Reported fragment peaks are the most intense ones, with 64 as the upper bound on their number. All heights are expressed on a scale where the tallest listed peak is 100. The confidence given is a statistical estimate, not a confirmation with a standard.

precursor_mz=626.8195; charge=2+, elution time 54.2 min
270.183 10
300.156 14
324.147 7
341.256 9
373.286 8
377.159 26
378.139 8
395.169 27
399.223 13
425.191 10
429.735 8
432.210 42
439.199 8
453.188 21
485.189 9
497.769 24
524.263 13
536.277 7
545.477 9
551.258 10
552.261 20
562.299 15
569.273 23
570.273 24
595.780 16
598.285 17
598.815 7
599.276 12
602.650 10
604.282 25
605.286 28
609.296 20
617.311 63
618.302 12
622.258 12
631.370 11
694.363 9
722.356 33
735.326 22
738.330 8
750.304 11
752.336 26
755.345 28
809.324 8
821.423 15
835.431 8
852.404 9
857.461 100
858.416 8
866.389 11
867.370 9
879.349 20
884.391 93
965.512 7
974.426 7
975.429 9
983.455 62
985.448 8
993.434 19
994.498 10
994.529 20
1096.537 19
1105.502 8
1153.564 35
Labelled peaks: 432.21 y4, 569.27 y5, 755.35 y6, 884.39 y7, 983.46 y8, 1096.54 y9, 1153.56 y10, 270.18 b3, 821.42 b7, 551.26 y5-H2O, 738.33 y6-NH3, 866.39 y7-H2O, 867.37 y7-NH3, 618.30 precursor-NH3^2+, 300.16 int(PTT), 399.22 int(GLVE), 453.19 int(EWH), 552.26 int(VEWH)
Putative peptide: VGLVEWHPTTN, near certain, 99%
Modifications: none
Share of listed intensity explained: 37%
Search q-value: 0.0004
Protein: Coronin-2B (CORO2B, Q9UQ03)
Neutral mass: 1251.624 Da
Specificity: one end was not made by the enzyme
Order not shown by the fragments: P8-N11

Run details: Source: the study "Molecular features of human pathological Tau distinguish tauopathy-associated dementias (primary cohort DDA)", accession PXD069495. The specimen is from Homo sapiens. Sample conditions: material: cerebral cortex; clinical group: chronic traumatic encephalopathy; extract: sarkosyl-insoluble fraction. Protease used: trypsin. Note that the instrument was timsTOF Pro.